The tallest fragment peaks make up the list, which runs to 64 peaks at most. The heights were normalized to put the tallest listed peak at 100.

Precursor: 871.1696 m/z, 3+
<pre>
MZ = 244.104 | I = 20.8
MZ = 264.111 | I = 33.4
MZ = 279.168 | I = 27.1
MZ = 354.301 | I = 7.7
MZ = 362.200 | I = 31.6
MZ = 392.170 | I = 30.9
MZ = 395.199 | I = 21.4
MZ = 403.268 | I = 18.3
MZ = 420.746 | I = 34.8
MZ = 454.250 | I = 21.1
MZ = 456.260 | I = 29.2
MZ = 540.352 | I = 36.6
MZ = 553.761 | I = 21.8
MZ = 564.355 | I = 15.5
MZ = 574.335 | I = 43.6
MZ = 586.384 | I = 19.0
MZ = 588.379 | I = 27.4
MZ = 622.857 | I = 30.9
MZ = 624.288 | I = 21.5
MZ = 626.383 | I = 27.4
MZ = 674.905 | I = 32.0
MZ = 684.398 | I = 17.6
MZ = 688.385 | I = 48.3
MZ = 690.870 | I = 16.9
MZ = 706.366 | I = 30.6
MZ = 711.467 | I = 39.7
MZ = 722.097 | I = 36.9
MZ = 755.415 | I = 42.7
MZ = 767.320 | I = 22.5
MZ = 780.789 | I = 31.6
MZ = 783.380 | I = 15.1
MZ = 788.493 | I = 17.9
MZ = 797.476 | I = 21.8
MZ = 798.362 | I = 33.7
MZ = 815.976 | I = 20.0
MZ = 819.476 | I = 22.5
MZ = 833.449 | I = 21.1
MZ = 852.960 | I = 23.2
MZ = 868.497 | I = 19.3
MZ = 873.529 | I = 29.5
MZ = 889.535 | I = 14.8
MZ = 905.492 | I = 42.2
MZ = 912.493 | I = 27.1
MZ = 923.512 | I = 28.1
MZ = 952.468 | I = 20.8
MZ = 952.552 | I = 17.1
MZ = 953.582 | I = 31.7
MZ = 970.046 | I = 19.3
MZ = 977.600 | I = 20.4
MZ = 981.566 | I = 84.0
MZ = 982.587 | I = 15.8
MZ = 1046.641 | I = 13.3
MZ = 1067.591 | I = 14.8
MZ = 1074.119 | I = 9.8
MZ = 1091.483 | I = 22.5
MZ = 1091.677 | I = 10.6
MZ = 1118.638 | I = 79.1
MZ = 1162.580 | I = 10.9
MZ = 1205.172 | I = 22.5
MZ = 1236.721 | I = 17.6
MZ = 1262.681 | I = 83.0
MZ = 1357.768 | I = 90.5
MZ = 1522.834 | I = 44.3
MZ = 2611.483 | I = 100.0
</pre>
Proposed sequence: LRGEALDLLHGSLFLSTPKIVFGK
Confidence: highly likely
Other contenders: -
Modified residues: none
Formula: C122H199N31O32
Matched intensity: 39%
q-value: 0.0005
Source protein: L-lactate dehydrogenase C chain (Ldhc, P00342)
Peaks accounted for:
<pre>
MZ = 244.104 | I = 20.8 | annotation = unassigned
MZ = 264.111 | I = 33.4 | annotation = unassigned
MZ = 279.168 | I = 27.1 | annotation = unassigned
MZ = 354.301 | I = 7.7 | annotation = unassigned
MZ = 362.200 | I = 31.6 | annotation = unassigned
MZ = 392.170 | I = 30.9 | annotation = unassigned
MZ = 395.199 | I = 21.4 | annotation = unassigned
MZ = 403.268 | I = 18.3 | annotation = unassigned
MZ = 420.746 | I = 34.8 | annotation = unassigned
MZ = 454.250 | I = 21.1 | annotation = unassigned
MZ = 456.260 | I = 29.2 | annotation = b4
MZ = 540.352 | I = 36.6 | annotation = unassigned
MZ = 553.761 | I = 21.8 | annotation = unassigned
MZ = 564.355 | I = 15.5 | annotation = unassigned
MZ = 574.335 | I = 43.6 | annotation = unassigned
MZ = 586.384 | I = 19.0 | annotation = unassigned
MZ = 588.379 | I = 27.4 | annotation = unassigned
MZ = 622.857 | I = 30.9 | annotation = unassigned
MZ = 624.288 | I = 21.5 | annotation = unassigned
MZ = 626.383 | I = 27.4 | annotation = unassigned
MZ = 674.905 | I = 32.0 | annotation = unassigned
MZ = 684.398 | I = 17.6 | annotation = unassigned
MZ = 688.385 | I = 48.3 | annotation = b13++
MZ = 690.870 | I = 16.9 | annotation = unassigned
MZ = 706.366 | I = 30.6 | annotation = unassigned
MZ = 711.467 | I = 39.7 | annotation = unassigned
MZ = 722.097 | I = 36.9 | annotation = unassigned
MZ = 755.415 | I = 42.7 | annotation = b7
MZ = 767.320 | I = 22.5 | annotation = unassigned
MZ = 780.789 | I = 31.6 | annotation = unassigned
MZ = 783.380 | I = 15.1 | annotation = unassigned
MZ = 788.493 | I = 17.9 | annotation = y7
MZ = 797.476 | I = 21.8 | annotation = unassigned
MZ = 798.362 | I = 33.7 | annotation = unassigned
MZ = 815.976 | I = 20.0 | annotation = y15++
MZ = 819.476 | I = 22.5 | annotation = unassigned
MZ = 833.449 | I = 21.1 | annotation = unassigned
MZ = 852.960 | I = 23.2 | annotation = b16-H2O++
MZ = 868.497 | I = 19.3 | annotation = b8
MZ = 873.529 | I = 29.5 | annotation = unassigned
MZ = 889.535 | I = 14.8 | annotation = y8
MZ = 905.492 | I = 42.2 | annotation = unassigned
MZ = 912.493 | I = 27.1 | annotation = b17++
MZ = 923.512 | I = 28.1 | annotation = unassigned
MZ = 952.468 | I = 20.8 | annotation = unassigned
MZ = 952.552 | I = 17.1 | annotation = unassigned
MZ = 953.582 | I = 31.7 | annotation = unassigned
MZ = 970.046 | I = 19.3 | annotation = unassigned
MZ = 977.600 | I = 20.4 | annotation = unassigned
MZ = 981.566 | I = 84.0 | annotation = b9
MZ = 982.587 | I = 15.8 | annotation = unassigned
MZ = 1046.641 | I = 13.3 | annotation = unassigned
MZ = 1067.591 | I = 14.8 | annotation = unassigned
MZ = 1074.119 | I = 9.8 | annotation = unassigned
MZ = 1091.483 | I = 22.5 | annotation = unassigned
MZ = 1091.677 | I = 10.6 | annotation = unassigned
MZ = 1118.638 | I = 79.1 | annotation = b10
MZ = 1162.580 | I = 10.9 | annotation = unassigned
MZ = 1205.172 | I = 22.5 | annotation = unassigned
MZ = 1236.721 | I = 17.6 | annotation = y11
MZ = 1262.681 | I = 83.0 | annotation = b12
MZ = 1357.768 | I = 90.5 | annotation = b13-H2O
MZ = 1522.834 | I = 44.3 | annotation = b14
MZ = 2611.483 | I = 100.0 | annotation = precursor
</pre>

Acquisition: The sample was prepared from Mus musculus. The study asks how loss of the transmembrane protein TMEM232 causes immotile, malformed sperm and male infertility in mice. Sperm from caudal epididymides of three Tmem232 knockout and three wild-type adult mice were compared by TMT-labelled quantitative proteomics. The sample: material: sperm from caudal epididymis; time: 8 weeks old; multiplexed genotypes: Tmem232 knockout and wild type. Peptides were produced with trypsin as the protease. Data were collected on timsTOF Pro. Where isotope peaks gave a fragment's charge, it was converted to its singly charged m/z.